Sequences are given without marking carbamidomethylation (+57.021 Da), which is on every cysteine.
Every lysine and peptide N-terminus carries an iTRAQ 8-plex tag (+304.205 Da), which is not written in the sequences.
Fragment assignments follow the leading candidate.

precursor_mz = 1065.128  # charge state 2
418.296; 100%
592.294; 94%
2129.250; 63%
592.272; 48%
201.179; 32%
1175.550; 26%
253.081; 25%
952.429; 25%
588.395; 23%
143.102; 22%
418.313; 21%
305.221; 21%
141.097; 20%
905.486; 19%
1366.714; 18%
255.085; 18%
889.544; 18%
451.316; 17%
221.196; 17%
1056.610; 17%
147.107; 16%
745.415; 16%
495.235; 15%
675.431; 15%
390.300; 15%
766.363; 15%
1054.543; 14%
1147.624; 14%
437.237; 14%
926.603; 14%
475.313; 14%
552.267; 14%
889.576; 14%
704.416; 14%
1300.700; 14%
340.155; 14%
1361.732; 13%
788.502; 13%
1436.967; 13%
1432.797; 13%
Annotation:
mz,ion
495.235,y4
592.294,y5
905.486,y8
418.296,b1
926.603,b6
390.300,a1
1056.610,precursor-NH3^2
2129.250,precursor
Proposed peptide: LPAVLQQGIIVTPPQHN
Certainty: 90%
Chemical formula: C90[13C]7H161N26[15N]O26; Monoisotopic mass: 2128.2311 Da; Matched intensity: 36%; Backbone bonds with an ion: 5 of 16; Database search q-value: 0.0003; Measured neutral mass: 2128.241 Da

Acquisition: Source species: Arachis hypogaea. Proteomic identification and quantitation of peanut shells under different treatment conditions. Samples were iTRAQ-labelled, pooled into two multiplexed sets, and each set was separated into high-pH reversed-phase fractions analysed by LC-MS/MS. Recorded for this sample: run type: fraction series; material: shell; extract: high-pH reversed-phase peptide fraction; itraq channels: mixed treatment conditions. Proteins were cut into peptides with trypsin. These spectra were measured on TripleTOF 5600.